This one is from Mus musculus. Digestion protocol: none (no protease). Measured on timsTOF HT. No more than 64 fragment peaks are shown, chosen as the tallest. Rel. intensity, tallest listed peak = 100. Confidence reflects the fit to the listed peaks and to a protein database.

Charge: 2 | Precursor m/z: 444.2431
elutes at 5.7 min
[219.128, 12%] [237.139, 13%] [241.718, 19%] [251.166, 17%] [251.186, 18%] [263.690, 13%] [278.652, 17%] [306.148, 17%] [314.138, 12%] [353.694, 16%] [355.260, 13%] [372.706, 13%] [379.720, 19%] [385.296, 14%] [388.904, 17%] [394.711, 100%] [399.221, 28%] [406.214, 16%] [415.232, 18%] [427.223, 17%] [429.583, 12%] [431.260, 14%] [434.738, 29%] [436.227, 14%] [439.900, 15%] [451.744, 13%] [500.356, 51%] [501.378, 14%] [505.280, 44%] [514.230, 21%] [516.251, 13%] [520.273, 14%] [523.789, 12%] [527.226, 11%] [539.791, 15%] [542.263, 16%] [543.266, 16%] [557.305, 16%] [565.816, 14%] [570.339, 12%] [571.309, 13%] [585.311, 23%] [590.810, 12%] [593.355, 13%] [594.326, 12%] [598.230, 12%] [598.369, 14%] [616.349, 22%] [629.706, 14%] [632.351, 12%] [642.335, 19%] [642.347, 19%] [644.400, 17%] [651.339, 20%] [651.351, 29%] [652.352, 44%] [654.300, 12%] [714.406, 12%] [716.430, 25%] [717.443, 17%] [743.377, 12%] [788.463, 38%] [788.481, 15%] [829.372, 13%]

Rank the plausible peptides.
VHGYKGVQ - 0.99

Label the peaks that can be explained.
y4 (431.260); y5 +Y (594.326); y6 +G (651.351); y7^2 +H (394.711); b2 +VH (237.139); b5 +GYK (585.311); b6 +G (642.335); b2-18 (219.128)

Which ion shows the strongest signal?
m/z 394.711 corresponds to y7^2, i.e. the last 7 residues (HGYKGVQ), charge 2+.